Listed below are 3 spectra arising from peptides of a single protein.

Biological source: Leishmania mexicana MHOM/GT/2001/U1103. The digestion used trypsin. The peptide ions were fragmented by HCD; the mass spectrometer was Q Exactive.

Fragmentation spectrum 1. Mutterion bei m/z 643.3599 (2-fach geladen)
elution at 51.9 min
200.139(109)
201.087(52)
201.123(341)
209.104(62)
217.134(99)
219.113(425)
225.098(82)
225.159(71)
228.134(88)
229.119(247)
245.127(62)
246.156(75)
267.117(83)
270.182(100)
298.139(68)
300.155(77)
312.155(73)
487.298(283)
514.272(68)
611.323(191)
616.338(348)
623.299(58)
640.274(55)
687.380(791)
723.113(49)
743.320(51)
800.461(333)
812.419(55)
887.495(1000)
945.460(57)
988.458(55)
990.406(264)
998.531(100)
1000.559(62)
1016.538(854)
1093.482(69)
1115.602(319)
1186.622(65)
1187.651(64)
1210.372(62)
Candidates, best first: {"VAVESLAEQIAR": 0.99}
Ions assigned:
ion	m/z
int AE	201.087
int SL	201.123
int VE	229.119
y2	246.156
b3	270.182
int AVE	300.155
y4	487.298
y5	616.338
y6	687.380
y7	800.461
y8	887.495
y9-H2O	998.531
y9	1016.538
y10	1115.602

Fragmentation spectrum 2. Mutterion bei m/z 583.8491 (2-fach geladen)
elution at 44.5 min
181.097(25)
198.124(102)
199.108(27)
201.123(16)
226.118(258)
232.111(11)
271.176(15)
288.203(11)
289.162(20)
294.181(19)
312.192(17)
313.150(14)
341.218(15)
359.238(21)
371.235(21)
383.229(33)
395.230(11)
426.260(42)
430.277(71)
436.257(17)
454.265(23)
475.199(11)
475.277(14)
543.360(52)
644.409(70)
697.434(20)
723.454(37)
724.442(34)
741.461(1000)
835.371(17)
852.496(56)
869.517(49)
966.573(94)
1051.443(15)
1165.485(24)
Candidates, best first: {"LSPQPTIAALR": 0.99}
Ions assigned:
ion	m/z
int PT-H2O	181.097
int PQ-CO	198.124
int PT	199.108
b2	201.123
int PQ	226.118
y2-NH3	271.176
y2	288.203
int PTI-H2O	294.181
int PTI	312.192
int SPQ	313.150
y3	359.238
y7^2	371.235
int PTIA	383.229
y8-H2O^2	426.260
y4	430.277
int PTIAA	454.265
y9-NH3^2	475.277
y5	543.360
y6	644.409
y7-H2O	723.454
y7	741.461
y8-NH3	852.496
y8	869.517
y9	966.573

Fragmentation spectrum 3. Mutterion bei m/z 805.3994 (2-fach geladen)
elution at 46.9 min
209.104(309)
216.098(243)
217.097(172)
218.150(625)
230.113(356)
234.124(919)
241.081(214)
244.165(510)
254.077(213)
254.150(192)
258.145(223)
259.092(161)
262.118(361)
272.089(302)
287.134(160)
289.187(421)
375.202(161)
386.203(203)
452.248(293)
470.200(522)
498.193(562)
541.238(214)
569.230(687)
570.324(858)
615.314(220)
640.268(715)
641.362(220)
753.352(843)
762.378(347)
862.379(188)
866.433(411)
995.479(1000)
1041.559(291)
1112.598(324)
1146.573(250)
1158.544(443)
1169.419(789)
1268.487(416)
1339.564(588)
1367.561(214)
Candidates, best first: {"DSSAHAALLEYYAAK": 0.99}
Ions assigned:
ion	m/z
int AH	209.104
y2	218.150
b3-H2O	272.089
y3	289.187
y4	452.248
a5	470.200
b5	498.193
a6	541.238
b6	569.230
y5	615.314
b7	640.268
b8	753.352
b9	866.433
b10	995.479
y9	1041.559
y10	1112.598
b11	1158.544

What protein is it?
Uncharacterized protein (LMXM_22_1280, E9AVW0).

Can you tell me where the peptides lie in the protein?
LSPQPTIAALR (82-92), DSSAHAALLEYYAAK (328-342), VAVESLAEQIAR (375-386).

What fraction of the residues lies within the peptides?
The covered part amounts to 38 of 389 residues (10%).